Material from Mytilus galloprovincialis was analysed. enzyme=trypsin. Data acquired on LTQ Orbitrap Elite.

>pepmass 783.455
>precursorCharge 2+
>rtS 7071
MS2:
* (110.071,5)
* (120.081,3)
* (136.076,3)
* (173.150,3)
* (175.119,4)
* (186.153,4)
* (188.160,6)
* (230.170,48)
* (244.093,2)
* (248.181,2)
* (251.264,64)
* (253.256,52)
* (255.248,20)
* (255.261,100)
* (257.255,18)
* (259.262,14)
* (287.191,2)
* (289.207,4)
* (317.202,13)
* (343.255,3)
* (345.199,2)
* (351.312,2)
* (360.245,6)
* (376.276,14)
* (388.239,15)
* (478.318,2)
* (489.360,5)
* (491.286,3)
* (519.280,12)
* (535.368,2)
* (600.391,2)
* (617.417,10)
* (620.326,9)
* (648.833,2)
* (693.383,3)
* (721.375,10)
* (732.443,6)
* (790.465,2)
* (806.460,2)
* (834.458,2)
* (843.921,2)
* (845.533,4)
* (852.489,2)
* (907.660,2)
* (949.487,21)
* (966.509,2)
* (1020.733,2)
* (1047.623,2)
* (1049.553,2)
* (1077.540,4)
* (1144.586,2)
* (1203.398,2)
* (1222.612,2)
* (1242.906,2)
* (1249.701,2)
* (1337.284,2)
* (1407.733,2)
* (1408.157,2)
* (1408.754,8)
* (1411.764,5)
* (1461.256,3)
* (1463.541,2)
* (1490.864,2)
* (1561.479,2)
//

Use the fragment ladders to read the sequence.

The precursor ion at m/z 783.455 carries charge 2+, so its neutral mass is 1564.895 Da.

y ladder, read from the C-terminal end, beginning with water plus a proton (19.018):
y1 376.276: +357.258 = K(+229.16)
y2 489.360: +113.084 = L/I
y3 617.417: +128.057 = Q
y4 732.443: +115.026 = D
y5 845.533: +113.090 = L/I
y7 1047.623: +202.090 = a gap that may be A + M, or T + T (this step gives no order)
y9 1249.701: +202.078 = a gap that may be A + M, or D + S, or T + T (this step gives no order)
Delta mass, final y ion to intact peptide (MH+): 316.20 = S with the terminal +229.16

The b series is read from the N-terminus and starts from a proton (1.007):
b1 317.202: +316.195 = S with the terminal +229.16
b2 388.239: +71.037 = A
b3 519.280: +131.041 = M
b4 620.326: +101.046 = T
b5 721.375: +101.049 = T
b6 834.458: +113.083 = L/I
b7 949.487: +115.029 = D
b8 1077.540: +128.053 = Q
Mass difference, last b ion to MH+ minus H2O: 470.35 = a gap that may be K(+229.16) + L/I (this step gives no order)

The match is the peptide (+229.16)-SAMTTLDQLK(+229.16). Its calculated mass is 1564.890 Da. The steps do not tell L from I, so the letters chosen there are not shown by the ladders.

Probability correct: 99%
Ions assigned: y1 +K(+229.16) at 376.276; y2 +L at 489.360; y3 +Q at 617.417; y4 +D at 732.443; y5 +L at 845.533; y7 +TT at 1047.623; y9 +AM at 1249.701; b1 +(+229.16)-S at 317.202; b2 +A at 388.239; b3 +M at 519.280; b4 +T at 620.326; b5 +T at 721.375; b6 +L at 834.458; b7 +D at 949.487; b8 +Q at 1077.540; y3-NH3 at 600.391; a1 at 289.207; a2 at 360.245; a3 at 491.286; a5 at 693.383; a6 at 806.460; a8 at 1049.553; tag ion at 230.170